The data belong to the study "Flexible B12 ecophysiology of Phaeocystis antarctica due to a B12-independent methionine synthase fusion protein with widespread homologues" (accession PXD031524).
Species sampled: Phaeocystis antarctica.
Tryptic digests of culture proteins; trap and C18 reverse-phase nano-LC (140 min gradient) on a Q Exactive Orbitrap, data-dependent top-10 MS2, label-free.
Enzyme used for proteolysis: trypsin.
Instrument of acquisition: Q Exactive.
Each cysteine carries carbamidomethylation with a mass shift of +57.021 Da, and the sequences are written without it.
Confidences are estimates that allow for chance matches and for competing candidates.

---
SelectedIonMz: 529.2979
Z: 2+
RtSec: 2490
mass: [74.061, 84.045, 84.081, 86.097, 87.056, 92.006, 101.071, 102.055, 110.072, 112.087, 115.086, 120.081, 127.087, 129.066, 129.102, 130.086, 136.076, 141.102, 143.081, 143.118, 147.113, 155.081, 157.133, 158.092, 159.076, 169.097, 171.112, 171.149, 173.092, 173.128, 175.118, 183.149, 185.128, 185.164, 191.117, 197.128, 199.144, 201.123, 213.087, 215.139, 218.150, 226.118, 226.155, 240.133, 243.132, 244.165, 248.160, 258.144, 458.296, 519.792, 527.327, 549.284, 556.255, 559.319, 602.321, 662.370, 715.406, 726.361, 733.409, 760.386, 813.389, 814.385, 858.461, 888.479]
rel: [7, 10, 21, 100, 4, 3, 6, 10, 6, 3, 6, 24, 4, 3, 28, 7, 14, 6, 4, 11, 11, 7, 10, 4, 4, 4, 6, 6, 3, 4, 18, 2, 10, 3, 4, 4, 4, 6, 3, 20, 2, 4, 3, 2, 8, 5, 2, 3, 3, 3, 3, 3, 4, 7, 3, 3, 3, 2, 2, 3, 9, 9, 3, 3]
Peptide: VAGPALSDLSK
Certainty: confident
PTMs: none
Chemical formula: C46H80N12O16
Matched intensity: 40%
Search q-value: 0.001
Taxon: Phaeocystis antarctica
What each peak is:
ion	m/z
Imm-K-NH3	84.08
Imm-L/I	86.10
y1-H2O	129.10
y1-NH3	130.09
a2	143.12
y1	147.11
b2	171.11
int(AGP)	226.12
y5	549.28
y6	662.37
y7-H2O	715.41
y7	733.41